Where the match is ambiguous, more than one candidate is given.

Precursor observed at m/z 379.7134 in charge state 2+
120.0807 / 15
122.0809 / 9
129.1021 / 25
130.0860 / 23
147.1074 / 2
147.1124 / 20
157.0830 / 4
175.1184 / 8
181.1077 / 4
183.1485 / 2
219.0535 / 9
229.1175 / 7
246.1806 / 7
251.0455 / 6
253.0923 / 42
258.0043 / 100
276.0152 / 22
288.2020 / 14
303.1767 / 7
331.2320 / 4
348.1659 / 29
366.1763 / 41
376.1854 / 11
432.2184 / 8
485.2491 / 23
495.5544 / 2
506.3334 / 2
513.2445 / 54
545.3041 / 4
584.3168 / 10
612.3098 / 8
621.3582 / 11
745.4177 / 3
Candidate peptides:
1) NLGMPVK (confidence 0.60)
Neutral mass: 757.412 Da
Identified fragments: 513.2445 b5; 129.1021 y1-H2O; 130.0860 y1-NH3; 147.1124 y1; 612.3098 b6; 246.1806 y2

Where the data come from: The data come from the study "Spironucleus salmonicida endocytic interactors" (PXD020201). Source organism: Spironucleus salmonicida. Sample details: extract: native anti-HA co-immunoprecipitation eluate. The digest was prepared with trypsin. Acquisition was done on Orbitrap Fusion Lumos.